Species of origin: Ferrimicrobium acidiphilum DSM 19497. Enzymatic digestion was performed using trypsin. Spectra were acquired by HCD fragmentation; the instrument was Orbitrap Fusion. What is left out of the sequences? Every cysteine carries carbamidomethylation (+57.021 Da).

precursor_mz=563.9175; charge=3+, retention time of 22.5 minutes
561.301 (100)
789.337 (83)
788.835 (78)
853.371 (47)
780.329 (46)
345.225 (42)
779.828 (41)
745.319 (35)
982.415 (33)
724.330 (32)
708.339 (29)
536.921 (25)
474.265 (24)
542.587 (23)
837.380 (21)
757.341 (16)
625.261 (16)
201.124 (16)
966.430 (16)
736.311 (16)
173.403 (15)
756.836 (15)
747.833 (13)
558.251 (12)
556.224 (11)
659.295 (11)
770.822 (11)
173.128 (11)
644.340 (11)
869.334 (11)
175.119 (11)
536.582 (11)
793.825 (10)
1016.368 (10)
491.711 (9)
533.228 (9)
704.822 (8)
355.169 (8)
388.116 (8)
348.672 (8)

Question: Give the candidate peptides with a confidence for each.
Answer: LSGDHDVEEM(ox)SEGIR
Estimated confidence: very strong

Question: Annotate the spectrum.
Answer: a2 (173.128) | y1 (175.119) | b2 (201.124) | y3 (345.225) | y4 (474.265) | b9^2+ (491.711) | prec-CH4SO^3+ (542.587) | b10-H2O^2+ (556.224) | prec-NH3^3+ (558.251) | y5 (561.301) | b6 (625.261) | y6-CH4SO (644.340) | y11^2+ (659.295) | y6 (708.339) | b7 (724.330) | y13-H2O^2+ (736.311) | y13^2+ (745.319) | y14-CH4SO^2+ (756.836) | y14-CH4SO^2+ M+1 (757.341) | y14-H2O^2+ (779.828) | y14-NH3^2+ (780.329) | y14^2+ (788.835) | y14^2+ M+1 (789.337) | y7 (837.380) | b8 (853.371) | y8 (966.430) | b9 (982.415)

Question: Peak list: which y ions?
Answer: y1, y3, y4, y5, y6, y7, y8, y11, y13 and y14.

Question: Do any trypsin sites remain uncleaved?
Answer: None were missed.

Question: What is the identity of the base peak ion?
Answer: At m/z 561.301 the ion is y5, which denotes the last 5 residues (SEGIR), charge 1+.

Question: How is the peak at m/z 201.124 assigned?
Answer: m/z 201.124 is assigned as b2, that is, the first 2 residues (LS), charge 1+.